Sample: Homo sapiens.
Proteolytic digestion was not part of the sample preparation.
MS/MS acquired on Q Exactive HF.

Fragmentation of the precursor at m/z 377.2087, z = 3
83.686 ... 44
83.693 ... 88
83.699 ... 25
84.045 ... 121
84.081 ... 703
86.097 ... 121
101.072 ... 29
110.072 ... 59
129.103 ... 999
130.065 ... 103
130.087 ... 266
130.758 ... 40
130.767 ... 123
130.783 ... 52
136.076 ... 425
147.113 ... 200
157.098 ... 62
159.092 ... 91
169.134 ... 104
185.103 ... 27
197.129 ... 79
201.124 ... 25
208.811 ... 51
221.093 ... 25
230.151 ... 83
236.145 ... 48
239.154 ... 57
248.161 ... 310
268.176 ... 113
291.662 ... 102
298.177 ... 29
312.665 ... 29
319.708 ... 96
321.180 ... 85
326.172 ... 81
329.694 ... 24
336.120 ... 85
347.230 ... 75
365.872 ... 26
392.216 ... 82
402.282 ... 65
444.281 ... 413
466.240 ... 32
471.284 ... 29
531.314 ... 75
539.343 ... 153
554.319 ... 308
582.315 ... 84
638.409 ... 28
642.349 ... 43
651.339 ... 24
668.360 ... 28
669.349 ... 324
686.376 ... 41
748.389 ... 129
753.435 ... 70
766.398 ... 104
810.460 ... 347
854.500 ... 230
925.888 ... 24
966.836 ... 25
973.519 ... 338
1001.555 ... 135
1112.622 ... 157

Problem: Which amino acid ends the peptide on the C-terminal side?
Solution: Lysine [K].

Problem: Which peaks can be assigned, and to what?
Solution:
147.113	y1 +K
402.282	y3 +RV
539.343	y4 +H
638.409	y5 +V
319.708	y5++
753.435	y6 +D
810.460	y7 +G
973.519	y8 +Y
157.098	b2 +GV
130.087	y1-NH3
129.103	a2
336.120	internal-YGD
84.081	immonium K-NH3
110.072	immonium H
136.076	immonium Y

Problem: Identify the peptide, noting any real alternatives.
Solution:
- GVYGDVHRVK 99%

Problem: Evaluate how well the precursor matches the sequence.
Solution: The m/z calculates to 377.2086, so the error is +0.2 ppm.

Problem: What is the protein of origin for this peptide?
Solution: Polypyrimidine tract-binding protein 3 (PTBP3, O95758), residues 380 to 389.

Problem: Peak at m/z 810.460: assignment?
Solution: The peak at m/z 810.460 belongs to y7, i.e. the last 7 residues (GDVHRVK), charge 1+.

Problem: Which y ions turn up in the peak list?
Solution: y1, y3, y4, y5, y6, y7 and y8.